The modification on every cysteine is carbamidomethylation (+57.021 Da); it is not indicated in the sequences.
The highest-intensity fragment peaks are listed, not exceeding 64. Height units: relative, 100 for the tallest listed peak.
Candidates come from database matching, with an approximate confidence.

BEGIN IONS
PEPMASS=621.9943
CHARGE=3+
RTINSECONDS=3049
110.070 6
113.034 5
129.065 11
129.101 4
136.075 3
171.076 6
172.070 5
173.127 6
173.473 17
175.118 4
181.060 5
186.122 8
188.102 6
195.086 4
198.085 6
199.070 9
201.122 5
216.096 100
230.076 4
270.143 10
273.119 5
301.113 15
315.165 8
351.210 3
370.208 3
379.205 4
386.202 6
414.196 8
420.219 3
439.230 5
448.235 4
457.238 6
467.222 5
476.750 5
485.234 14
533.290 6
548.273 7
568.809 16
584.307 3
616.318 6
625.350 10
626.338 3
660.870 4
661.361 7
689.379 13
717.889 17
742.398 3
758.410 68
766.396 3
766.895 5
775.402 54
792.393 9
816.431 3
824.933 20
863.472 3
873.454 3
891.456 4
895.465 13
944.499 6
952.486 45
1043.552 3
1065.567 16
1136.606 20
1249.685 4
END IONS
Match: TNVN(deam)GGAIAIGHPLGASGTR
Reliability: 0.99
Modifications: deamidation on N4
Chemical formula: C78H130N26O27
Calculated monoisotopic mass: 1862.9599 Da
Mass error: +0.6 ppm
Intensity explained: 78%
Bonds covered: 16 of 19
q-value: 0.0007
Observed mass: 1862.961 Da
Fragment annotation: 110.070 -> imm(H) | 129.065 -> internal GA | 175.118 -> y1+ | 188.102 -> a2+ | 195.086 -> internal GH | 198.085 -> b2-H2O+ | 199.070 -> b2-NH3+ | 216.096 -> b2+ | 230.076 -> internal N(deam)GG | 273.119 -> internal GASG | 301.113 -> internal N(deam)GGA | 315.165 -> b3+ | 379.205 -> internal AIGH | 420.219 -> y4+ | 439.230 -> y9-H2O++ | 448.235 -> y9++ | 476.750 -> y10++ | 533.290 -> y11++ | 548.273 -> y6+ | 568.809 -> y12++ | 616.318 -> prec-NH3+++ | 625.350 -> y13++ | 660.870 -> y14++ | 661.361 -> y7+ | 689.379 -> y15++ | 717.889 -> y16++ | 758.410 -> y8+ | 766.396 -> b17++ | 766.895 -> y17-NH3++ | 775.402 -> y17++ | 816.431 -> y18-NH3++ | 824.933 -> y18++ | 873.454 -> y19-NH3++ | 895.465 -> y9+ | 952.486 -> y10+ | 1065.567 -> y11+ | 1136.606 -> y12+ | 1249.685 -> y13+

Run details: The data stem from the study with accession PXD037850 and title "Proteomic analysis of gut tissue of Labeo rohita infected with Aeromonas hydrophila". Species: Labeo rohita. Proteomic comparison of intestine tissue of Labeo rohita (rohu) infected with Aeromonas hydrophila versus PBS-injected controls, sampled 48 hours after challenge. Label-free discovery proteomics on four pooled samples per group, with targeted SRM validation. Experimental condition: material: intestine tissue; treatment: vehicle (PBS injection); time: 48 hours post infection. The proteins underwent trypsin digestion. Mass spectrometer Orbitrap Fusion, fragmentation HCD.